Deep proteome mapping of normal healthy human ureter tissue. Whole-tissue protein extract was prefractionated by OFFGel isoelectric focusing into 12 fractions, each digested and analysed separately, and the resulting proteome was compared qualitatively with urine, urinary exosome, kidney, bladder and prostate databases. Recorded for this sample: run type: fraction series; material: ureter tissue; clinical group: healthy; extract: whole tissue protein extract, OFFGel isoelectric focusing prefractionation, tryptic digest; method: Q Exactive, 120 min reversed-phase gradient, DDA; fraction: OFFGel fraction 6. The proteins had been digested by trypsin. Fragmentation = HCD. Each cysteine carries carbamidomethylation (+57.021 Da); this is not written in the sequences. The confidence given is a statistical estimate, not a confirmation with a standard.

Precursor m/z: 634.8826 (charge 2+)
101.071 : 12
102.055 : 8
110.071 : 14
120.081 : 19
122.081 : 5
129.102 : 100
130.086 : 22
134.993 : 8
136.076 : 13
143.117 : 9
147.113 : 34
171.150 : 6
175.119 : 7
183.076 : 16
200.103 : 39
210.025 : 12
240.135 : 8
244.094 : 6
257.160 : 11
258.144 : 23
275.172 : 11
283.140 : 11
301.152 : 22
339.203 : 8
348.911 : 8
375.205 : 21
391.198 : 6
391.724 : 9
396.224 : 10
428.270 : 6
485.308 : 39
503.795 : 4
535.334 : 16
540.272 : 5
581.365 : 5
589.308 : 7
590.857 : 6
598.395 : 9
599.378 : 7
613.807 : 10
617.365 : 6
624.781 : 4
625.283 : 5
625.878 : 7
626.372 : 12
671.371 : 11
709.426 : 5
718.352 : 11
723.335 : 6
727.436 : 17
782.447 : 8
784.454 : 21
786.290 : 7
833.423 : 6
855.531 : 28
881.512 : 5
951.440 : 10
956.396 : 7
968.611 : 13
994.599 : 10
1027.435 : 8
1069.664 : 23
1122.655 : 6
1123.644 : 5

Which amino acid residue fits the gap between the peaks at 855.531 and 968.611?
Here the gap is 113.080, a match for leucine or isoleucine (L/I) with its residue mass of 113.084.

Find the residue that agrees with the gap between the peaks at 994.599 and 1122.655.
That is a gap of 128.056, so it matches glutamine (Q) (residue mass 128.059).

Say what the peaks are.
147.113	y1+ +K
275.172	y2+ +Q
485.308	y4+ +PL
598.395	y5+ +L
727.436	y6+ +E
855.531	y7+ +K
428.270	y7++
968.611	y8+ +L
1069.664	y9+ +T
535.334	y9++
200.103	b2+ +AQ
301.152	b3+ +T
671.371	b6+ +LKE
784.454	b7+ +L
881.512	b8+ +P
994.599	b9+ +L
1122.655	b10+ +Q
129.102	y1-H2O+
130.086	y1-NH3+
257.160	y2-H2O+
258.144	y2-NH3+
581.365	y5-NH3+
709.426	y6-H2O+
590.857	y10-NH3++
183.076	b2-NH3+
283.140	b3-H2O+
396.224	b4-H2O+
625.878	precursor-H2O++
626.372	precursor-NH3++
339.203	internal-PLQ
101.071	imm Q
102.055	imm E

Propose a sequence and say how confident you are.
AQTLKELPLQK - secure